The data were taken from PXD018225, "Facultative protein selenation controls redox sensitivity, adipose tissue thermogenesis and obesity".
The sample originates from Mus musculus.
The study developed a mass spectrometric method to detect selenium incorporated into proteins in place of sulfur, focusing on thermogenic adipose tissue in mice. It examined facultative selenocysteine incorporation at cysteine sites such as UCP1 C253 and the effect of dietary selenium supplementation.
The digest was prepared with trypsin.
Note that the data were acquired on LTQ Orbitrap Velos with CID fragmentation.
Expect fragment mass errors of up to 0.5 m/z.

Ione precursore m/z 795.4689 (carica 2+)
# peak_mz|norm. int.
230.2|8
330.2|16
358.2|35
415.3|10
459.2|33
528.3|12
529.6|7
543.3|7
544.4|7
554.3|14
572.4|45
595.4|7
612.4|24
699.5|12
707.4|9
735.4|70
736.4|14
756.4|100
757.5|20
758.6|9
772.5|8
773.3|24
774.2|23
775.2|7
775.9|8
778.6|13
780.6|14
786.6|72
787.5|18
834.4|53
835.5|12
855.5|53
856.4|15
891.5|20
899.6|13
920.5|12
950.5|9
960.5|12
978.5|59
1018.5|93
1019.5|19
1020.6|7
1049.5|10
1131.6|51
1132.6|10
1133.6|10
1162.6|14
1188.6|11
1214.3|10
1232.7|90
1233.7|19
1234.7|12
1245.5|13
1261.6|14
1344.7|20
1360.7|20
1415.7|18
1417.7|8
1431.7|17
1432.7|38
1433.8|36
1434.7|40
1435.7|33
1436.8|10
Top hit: (tmt)-QTLYVGSPLGVAR 99%
Chemical formula: C69[13C]4H121N18[15N]O20; Precursor error: +5.8 ppm; Bond coverage: 11 of 12; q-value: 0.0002; Protein: Semaphorin-3G (Sema3g, Q4LFA9); Residues: 504-516
Assigned peaks:
* 612.4 = y6+
* 699.5 = y7+ +S
* 756.4 = y8+ +G
* 855.5 = y9+ +V
* 1018.5 = y10+ +Y
* 1131.6 = y11+ +L
* 1232.7 = y12+ +T
* 358.2 = b1+ +(tmt)-Q
* 459.2 = b2+ +T
* 572.4 = b3+ +L
* 735.4 = b4+ +Y
* 834.4 = b5+ +V
* 891.5 = b6+ +G
* 978.5 = b7+ +S
* 1188.6 = b9+ +PL
* 1245.5 = b10+ +G
* 1344.7 = b11+ +V
* 1415.7 = b12+ +A
* 595.4 = y6-NH3+
* 554.3 = b3-H2O+
* 960.5 = b7-H2O+
* 330.2 = a1+
* 544.4 = a3+
* 707.4 = a4+
* 950.5 = a7+
* 786.6 = parent-H2O++
* 736.4 = b4+ iso1
* 757.5 = y8+ iso1
* 835.5 = b5+ iso1
* 856.4 = y9+ iso1
* 1019.5 = y10+ iso1
* 1132.6 = y11+ iso1
* 1233.7 = y12+ iso1